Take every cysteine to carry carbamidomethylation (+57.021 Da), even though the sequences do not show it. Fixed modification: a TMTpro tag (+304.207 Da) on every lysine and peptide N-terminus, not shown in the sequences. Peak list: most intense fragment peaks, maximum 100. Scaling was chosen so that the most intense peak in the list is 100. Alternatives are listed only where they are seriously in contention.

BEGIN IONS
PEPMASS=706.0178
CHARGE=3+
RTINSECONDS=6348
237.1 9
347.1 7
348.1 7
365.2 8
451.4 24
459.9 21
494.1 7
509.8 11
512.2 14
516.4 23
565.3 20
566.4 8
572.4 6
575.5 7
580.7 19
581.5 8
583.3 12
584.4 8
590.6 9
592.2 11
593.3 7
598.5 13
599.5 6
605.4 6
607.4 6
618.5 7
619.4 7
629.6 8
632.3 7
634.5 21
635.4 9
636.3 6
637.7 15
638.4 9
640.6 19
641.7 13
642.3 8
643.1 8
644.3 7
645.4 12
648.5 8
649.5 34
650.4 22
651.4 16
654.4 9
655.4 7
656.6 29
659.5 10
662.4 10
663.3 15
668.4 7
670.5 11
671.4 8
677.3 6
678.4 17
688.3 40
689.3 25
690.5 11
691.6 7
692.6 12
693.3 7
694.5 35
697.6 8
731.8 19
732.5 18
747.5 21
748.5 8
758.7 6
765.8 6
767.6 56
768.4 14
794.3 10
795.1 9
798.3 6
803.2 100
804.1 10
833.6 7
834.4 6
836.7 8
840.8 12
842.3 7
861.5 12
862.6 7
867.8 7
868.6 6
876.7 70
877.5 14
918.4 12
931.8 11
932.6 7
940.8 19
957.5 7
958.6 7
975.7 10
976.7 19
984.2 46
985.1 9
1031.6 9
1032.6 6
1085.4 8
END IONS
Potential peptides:
- ETVINGLENMGAAFQSM | 0.90
PTMs: only the fixed ones
Theoretical neutral mass: 2115.0301 Da
Error: +0.7 ppm
Share of listed intensity explained: 38%
Cleavages seen: 12 of 16
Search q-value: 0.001
Protein match: Prostaglandin reductase 2 (PTGR2, Q8N8N7)
Protein's organism: Homo sapiens
Neutral mass: 2115.032 Da
Cleavage: one end was not made by the enzyme
Order taken from the database: E1-V3, E8-N9, M10-G11
Annotated peaks: 803.2 b13++, 876.7 b14++, 767.6 b12++, 984.2 b16++, 694.5 b10-H2O++, 747.5 b4, 634.5 b3, 731.8 b11++, 940.8 b15++, 512.2 y4, 861.5 b5, 583.3 y5, 918.4 b6, 654.4 y6, 1031.6 b7, 635.4 b3 isotope, 237.1 y2, 365.2 y3, 1085.4 y10, 748.5 b4 isotope, 862.6 b5 isotope, 494.1 y4-H2O, 348.1 y3-NH3, 842.3 y8, 1032.6 b7 isotope

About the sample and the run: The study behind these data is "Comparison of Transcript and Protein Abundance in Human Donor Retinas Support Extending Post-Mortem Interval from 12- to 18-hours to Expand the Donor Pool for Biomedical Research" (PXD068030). The sample was taken from Homo sapiens. The study tested whether extending the post-mortem interval from 12 to 18 hours changes transcript and protein abundance in human donor retinas. Paired eyes from 7 donors were used: the right eye retina was preserved at 12 hours and the left eye at 18 hours. Proteins were measured by TMTpro 16-plex quantitative proteomics, with all samples in one multiplex split into high-pH fractions. Digestion: trypsin. Which instrument and fragmentation? Orbitrap Eclipse and CID. Fragments were measured at unit resolution, so match them within 0.5 m/z.